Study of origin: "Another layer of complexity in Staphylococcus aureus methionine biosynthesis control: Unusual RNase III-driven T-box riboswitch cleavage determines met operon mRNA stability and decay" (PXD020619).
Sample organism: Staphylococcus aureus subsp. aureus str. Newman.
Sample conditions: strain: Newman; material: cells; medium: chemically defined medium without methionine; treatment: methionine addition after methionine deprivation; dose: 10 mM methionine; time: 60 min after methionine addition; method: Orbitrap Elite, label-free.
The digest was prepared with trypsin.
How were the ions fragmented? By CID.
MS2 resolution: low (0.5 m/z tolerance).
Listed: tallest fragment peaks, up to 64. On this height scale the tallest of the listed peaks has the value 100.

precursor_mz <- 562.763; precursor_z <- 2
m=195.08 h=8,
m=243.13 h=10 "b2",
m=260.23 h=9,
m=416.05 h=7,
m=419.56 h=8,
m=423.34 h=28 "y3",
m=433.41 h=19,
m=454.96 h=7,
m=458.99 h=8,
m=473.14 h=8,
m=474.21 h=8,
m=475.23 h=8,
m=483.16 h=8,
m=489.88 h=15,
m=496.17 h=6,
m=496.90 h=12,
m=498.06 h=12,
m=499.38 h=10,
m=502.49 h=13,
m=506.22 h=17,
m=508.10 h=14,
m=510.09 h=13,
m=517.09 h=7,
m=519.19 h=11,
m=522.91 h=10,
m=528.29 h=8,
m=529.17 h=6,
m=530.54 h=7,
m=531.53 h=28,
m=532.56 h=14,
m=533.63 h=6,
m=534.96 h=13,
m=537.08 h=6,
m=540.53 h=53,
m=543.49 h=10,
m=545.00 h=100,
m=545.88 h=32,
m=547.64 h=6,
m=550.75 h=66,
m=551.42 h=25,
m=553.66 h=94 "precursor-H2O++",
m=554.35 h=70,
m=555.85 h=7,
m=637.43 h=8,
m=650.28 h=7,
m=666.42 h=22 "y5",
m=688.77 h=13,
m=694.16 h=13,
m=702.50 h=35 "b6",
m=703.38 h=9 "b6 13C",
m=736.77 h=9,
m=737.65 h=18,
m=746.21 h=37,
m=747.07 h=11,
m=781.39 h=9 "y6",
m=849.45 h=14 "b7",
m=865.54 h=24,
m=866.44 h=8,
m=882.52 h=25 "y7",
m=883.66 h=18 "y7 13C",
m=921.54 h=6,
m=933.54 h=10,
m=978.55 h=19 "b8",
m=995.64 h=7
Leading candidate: [Carbamidomethyl]-GQTDKDFEK (likely, 70%); other (unlikely, 30%)
Neutral mass: 1123.511 Da